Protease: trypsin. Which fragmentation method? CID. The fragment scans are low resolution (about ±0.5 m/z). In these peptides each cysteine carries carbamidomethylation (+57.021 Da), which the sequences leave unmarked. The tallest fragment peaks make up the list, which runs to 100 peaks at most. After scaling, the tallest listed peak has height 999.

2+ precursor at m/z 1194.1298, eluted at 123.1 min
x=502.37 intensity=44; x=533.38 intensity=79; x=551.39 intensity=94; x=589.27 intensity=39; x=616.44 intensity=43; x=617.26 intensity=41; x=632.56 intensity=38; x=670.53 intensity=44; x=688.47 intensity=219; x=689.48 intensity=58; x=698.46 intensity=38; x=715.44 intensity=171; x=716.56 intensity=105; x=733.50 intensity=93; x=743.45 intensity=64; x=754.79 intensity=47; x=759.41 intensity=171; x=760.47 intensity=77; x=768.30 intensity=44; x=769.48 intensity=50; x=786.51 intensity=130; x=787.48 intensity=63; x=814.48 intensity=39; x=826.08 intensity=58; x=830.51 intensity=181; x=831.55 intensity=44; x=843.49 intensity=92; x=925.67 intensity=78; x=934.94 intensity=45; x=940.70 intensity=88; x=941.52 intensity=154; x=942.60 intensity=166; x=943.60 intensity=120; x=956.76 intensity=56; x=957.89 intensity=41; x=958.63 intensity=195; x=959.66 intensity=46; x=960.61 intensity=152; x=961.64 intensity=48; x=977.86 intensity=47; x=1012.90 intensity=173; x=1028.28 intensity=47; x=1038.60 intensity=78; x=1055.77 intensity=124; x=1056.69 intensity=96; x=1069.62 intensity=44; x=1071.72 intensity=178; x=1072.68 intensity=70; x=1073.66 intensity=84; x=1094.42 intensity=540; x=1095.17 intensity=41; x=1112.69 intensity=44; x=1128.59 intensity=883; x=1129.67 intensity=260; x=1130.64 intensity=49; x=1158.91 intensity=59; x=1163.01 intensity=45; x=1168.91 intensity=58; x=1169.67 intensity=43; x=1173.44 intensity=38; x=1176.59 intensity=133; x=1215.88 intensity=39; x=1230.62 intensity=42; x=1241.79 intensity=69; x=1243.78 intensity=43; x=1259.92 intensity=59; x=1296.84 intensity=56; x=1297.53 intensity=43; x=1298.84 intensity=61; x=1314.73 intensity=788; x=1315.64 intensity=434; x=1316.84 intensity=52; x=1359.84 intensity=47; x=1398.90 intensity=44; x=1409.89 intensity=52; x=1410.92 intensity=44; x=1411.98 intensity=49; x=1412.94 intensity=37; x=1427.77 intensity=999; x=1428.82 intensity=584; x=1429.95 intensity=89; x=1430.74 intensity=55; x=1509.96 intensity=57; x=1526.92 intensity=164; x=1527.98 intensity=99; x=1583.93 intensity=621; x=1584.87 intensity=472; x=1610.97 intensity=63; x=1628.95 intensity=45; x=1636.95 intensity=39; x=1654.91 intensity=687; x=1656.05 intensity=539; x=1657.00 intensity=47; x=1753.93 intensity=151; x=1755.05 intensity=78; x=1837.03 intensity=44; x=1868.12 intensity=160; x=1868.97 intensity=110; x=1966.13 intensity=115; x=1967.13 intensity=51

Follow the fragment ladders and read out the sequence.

With m/z 1194.1298 and charge 2+, the precursor has a neutral mass of 2386.245 Da.

From a start of water plus a proton (19.018), the y ions read from the C-terminal end:
y 551.39: +532.37 = a gap, not read here
y 688.47: +137.08 = H
y 759.41: +70.94 = A
y 830.51: +71.10 = A
y 958.63: +128.12 = K/Q
y 1071.72: +113.09 = L/I
y 1128.59: +56.87 = G
y 1314.73: +186.14 = W
y 1427.77: +113.04 = L/I
y 1526.92: +99.15 = V
y 1583.93: +57.01 = G
y 1654.91: +70.98 = A
y 1753.93: +99.02 = V
y 1868.12: +114.19 = N
Remainder from the last y ion to MH+: 519.13 = a gap, not read here

Stepping through the b ions from the N-terminus, beginning from a proton (1.007):
b 733.50: +732.49 = a gap, not read here
b 960.61: +227.11 = possibly A + R, or K/Q + V, or L/I + N
b 1073.66: +113.05 = L/I
b 1628.95: +555.29 = a gap, not read here
b 1837.03: +208.08 = possibly A + H
b 1966.13: +129.10 = E
Whole peptide (MH+, less water) minus the last b ion: 403.11 = a gap, not read here

Together the steps give <519.13>NVAGVLWGL(K/Q)AAHE<403.11>, with each open stretch written as its mass. L = Leu or Ile.

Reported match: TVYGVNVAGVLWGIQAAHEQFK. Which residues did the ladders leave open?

519.13: TVYGV, 519.269 by calculation
403.11: QFK, 403.222 by calculation
The peptide's calculated mass is 2386.243 Da.

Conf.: 99%
Explained peaks: b5-H2O at 502.37 | y4-H2O at 533.38 | y4 at 551.39 | b6-H2O at 616.44 | y5 at 688.47 | y5 13C at 689.48 | b7-H2O at 715.44 | b7 at 733.50 | y6 at 759.41 | y6 13C at 760.47 | b8-H2O at 786.51 | y7 at 830.51 | y7 13C at 831.55 | b9-H2O at 843.49 | y8-NH3 at 941.52 | b10-H2O at 942.60 | y8 at 958.63 | y8 13C at 959.66 | b10 at 960.61 | b10 13C at 961.64 | y19++ at 1012.90 | b11-H2O at 1055.77 | y9 at 1071.72 | y9 13C at 1072.68 | b11 at 1073.66 | y20++ at 1094.42 | y10 at 1128.59 | y10 13C at 1129.67 | b12-H2O at 1241.79 | b13-H2O at 1298.84 | y11 at 1314.73 | y11 13C at 1315.64 | y12-H2O at 1409.89 | y12-H2O 13C at 1410.92 | b14-H2O at 1411.98 | y12 at 1427.77 | y12 13C at 1428.82 | y13-NH3 at 1509.96 | y13 at 1526.92 | y13 13C at 1527.98 | y14 at 1583.93 | y14 13C at 1584.87 | b16-H2O at 1610.97 | b16 at 1628.95 | y15-H2O at 1636.95 | y15 at 1654.91 | y15 13C at 1656.05 | y16 at 1753.93 | y16 13C at 1755.05 | b18 at 1837.03 | y17 at 1868.12 | y17 13C at 1868.97 | b19 at 1966.13